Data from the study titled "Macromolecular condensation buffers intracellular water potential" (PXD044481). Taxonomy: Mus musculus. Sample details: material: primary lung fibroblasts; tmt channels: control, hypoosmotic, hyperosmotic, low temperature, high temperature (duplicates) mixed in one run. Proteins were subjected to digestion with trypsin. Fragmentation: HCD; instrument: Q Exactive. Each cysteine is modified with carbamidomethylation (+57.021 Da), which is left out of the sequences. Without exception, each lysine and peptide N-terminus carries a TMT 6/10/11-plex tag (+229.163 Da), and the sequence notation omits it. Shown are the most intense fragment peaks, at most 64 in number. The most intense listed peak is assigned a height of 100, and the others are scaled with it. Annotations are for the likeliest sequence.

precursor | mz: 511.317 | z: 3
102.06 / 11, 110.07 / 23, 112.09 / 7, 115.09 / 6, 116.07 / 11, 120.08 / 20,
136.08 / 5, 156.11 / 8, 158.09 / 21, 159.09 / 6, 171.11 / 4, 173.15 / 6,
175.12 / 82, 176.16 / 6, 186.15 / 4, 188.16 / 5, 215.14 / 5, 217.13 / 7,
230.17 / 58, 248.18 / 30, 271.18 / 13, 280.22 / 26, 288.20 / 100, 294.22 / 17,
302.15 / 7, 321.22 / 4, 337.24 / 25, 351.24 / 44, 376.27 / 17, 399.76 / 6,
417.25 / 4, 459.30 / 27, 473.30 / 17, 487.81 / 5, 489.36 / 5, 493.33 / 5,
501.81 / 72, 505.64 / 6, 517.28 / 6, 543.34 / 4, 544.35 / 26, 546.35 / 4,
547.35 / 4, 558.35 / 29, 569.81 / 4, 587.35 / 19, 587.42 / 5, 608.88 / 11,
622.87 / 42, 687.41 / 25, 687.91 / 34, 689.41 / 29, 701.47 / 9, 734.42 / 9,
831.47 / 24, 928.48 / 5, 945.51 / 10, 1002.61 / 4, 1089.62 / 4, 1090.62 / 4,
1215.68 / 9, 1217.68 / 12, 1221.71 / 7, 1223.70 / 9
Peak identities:
immonium R-NH3 112.09
immonium F 120.08
y1-NH3+ 158.09
GI internal 171.11
y1+ 175.12
tag ion 230.17
y2-NH3+ 271.18
y2+ 288.20
b1++ 294.22
b2++ 351.24
y3+ 417.25
precursor-NH3+++ 505.64
b6++ 558.35
b1+ 587.42
b7++ 622.87
b2+ 701.47
y7+ 831.47
y8-NH3+ 928.48
y8+ 945.51
Assignment: KNGIPFQ[Deamidated]LR (near certain, 98%)
Formula: C65[13C]8H120N16[15N]2O17 | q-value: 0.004 | Observed mass: 1530.929 Da